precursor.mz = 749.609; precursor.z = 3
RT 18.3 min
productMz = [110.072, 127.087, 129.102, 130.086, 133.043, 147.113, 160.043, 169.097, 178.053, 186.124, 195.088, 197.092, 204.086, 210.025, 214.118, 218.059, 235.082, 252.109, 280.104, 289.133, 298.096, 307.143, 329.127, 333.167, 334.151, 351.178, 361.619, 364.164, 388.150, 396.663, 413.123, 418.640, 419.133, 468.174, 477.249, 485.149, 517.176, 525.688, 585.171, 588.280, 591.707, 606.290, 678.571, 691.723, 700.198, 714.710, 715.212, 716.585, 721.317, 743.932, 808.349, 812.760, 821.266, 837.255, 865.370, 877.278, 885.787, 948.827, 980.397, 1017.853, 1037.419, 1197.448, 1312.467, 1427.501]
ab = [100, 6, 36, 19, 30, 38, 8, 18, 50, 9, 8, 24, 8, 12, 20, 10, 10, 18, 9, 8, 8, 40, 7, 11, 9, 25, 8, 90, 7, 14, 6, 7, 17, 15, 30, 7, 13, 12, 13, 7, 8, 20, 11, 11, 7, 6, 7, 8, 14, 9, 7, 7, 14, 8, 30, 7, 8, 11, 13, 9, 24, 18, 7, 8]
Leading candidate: VNHC[+57.0215]DGHDDC[+57.0215]GDGSDEIGC[+57.0215]K
Match probability: 99%
Not ruled out: none in contention
Mods: carbamidomethylation on C4, carbamidomethylation on C10 and carbamidomethylation on C19
Monoisotopic mass: 2245.8059 Da
Explained intensity: 77%
Cleavages seen: 16 of 19
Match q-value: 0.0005
Observed mass: 2245.805 Da
Assignments:
| m/z | ion |
|---|---|
| 147.113 | y1+ |
| 307.143 | y2+ |
| 364.164 | y3+ |
| 477.249 | y4+ |
| 606.290 | y5+ |
| 721.317 | y6+ |
| 808.349 | y7+ |
| 865.370 | y8+ |
| 980.397 | y9+ |
| 1037.419 | y10+ |
| 1197.448 | y11+ |
| 1312.467 | y12+ |
| 1427.501 | y13+ |
| 948.827 | y17++ |
| 678.571 | y18+++ |
| 716.585 | y19+++ |
| 214.118 | b2+ |
| 351.178 | b3+ |
| 468.174 | b8++ |
| 525.688 | b9++ |
| 691.723 | b12++ |
| 821.266 | b15++ |
| 885.787 | b16++ |
| 129.102 | y1-H2O+ |
| 130.086 | y1-NH3+ |
| 289.133 | y2-H2O+ |
| 588.280 | y5-H2O+ |
| 197.092 | b2-NH3+ |
| 333.167 | b3-H2O+ |
| 334.151 | b3-NH3+ |
| 517.176 | b9-NH3++ |
| 812.760 | b15-NH3++ |
| 877.278 | b16-NH3++ |
| 186.124 | a2+ |
| 743.932 | p-NH3+++ |
| 195.088 | int(GH) |
| 218.059 | int(C[+57.0215]G) |
| 252.109 | int(NH) |
| 298.096 | int(HC[+57.0215]) |
| 413.123 | int(HC[+57.0215]D) |
| 110.072 | imm(H) |
| 133.043 | imm(C(cam)) |

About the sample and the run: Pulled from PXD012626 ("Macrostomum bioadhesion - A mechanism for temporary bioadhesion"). Organism of origin: Macrostomum lignano. Recorded for this sample: strain: DV1; material: adhesive footprints. Peptides were generated by digestion with trypsin. Instrument and fragmentation method: Q Exactive, HCD.